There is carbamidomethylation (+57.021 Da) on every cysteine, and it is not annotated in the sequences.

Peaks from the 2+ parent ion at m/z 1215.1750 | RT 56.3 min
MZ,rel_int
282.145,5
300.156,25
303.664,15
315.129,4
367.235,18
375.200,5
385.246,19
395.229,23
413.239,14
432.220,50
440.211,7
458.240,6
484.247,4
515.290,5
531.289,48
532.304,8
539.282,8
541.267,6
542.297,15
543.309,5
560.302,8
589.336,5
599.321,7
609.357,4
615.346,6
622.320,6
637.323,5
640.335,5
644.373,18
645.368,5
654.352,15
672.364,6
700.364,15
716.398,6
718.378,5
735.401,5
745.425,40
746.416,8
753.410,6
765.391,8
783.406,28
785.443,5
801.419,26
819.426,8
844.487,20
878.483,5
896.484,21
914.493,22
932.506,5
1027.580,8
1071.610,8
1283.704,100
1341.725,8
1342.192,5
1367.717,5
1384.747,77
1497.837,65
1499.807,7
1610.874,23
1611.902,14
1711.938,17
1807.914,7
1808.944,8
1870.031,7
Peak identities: no ion series assigned
Putative IDs: no reliable match
Neutral mass: 2428.335 Da

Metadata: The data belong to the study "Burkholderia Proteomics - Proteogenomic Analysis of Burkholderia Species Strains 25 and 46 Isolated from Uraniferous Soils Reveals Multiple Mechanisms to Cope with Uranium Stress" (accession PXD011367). The sample under study is from Burkholderia sp. H5.7(2011). Sample conditions: strain: SRS-46; genome: SAMN08567954; material: cells; treatment: uranyl nitrate; dose: 1000 µM uranium; time: 1 day; medium: 4 M medium with 0.04% yeast extract. Enzyme: trypsin. The instrument used was Q Exactive.